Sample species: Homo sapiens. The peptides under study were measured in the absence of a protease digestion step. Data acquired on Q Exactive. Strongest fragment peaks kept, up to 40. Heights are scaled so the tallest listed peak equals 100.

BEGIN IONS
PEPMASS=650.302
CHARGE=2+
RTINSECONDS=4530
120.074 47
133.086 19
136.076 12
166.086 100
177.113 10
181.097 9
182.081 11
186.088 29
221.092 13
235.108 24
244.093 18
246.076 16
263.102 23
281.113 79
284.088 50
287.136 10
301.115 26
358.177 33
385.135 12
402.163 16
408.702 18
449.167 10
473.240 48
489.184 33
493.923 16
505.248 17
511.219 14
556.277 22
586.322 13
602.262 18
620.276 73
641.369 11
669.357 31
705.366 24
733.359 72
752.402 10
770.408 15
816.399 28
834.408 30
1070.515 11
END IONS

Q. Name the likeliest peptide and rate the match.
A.
1. M[+15.9949]PLFDITGQDF [secure]

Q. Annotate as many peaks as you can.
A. y1+ = 166.086, y2+ = 281.113, b3+ = 358.177, b4+ = 505.248, b5+ = 620.276, b6+ = 733.359, b7+ = 834.408, y2-H2O+ = 263.102, y4-NH3+ = 449.167, b2-CH4SO+ = 181.097, b5-CH4SO+ = 556.277, b5-H2O+ = 602.262, b6-CH4SO+ = 669.357, b7-CH4SO+ = 770.408, b7-H2O+ = 816.399, b10-CH4SO+ = 1070.515, a6+ = 705.366, internal GQ = 186.088, internal QD = 244.093, internal TGQ = 287.136, internal GQD = 301.115, internal TGQD = 402.163, internal PLFD = 473.240, internal PLFDI = 586.322

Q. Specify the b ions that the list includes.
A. b3, b4, b5, b6 and b7.

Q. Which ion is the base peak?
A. m/z 166.086 is assigned as y1+, that is, the last residue (F), charge 1+.